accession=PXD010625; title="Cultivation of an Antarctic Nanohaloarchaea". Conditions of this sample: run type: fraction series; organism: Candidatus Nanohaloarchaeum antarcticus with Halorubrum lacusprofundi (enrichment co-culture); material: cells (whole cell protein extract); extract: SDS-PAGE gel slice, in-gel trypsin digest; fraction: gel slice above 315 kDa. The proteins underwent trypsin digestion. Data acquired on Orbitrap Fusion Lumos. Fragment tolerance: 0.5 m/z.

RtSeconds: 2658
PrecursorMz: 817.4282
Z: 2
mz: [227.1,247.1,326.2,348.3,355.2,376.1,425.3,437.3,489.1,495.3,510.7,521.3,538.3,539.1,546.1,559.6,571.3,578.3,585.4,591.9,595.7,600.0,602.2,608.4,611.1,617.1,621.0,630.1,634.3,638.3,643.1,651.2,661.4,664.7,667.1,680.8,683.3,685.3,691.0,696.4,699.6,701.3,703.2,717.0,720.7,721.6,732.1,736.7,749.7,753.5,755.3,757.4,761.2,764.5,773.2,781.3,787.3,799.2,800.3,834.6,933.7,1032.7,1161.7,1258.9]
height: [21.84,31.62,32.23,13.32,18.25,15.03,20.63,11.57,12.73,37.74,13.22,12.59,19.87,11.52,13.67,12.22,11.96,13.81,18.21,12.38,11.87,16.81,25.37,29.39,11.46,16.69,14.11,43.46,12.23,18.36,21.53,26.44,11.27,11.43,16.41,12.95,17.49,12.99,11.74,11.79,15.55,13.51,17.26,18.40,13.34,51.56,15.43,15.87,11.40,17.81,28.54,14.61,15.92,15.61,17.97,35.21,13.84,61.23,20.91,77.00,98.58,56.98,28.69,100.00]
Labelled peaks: 348.3 is y4, 495.3 is y5, 608.4 is y6, 721.6 is y7, 834.6 is y8, 933.7 is y9, 1032.7 is y10, 1161.7 is y11, 1258.9 is y12, 630.1 is y12 2+, 247.1 is b2, 376.1 is b3, 602.2 is b5, 701.3 is b6, 683.3 is b6-H2O
Proposed peptides:
#1 MDEPEVVILLFGSGK | 99%
Calculated mass: 1632.8433 Da; Bond coverage: 10 of 14; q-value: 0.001; Measured neutral mass: 1632.842 Da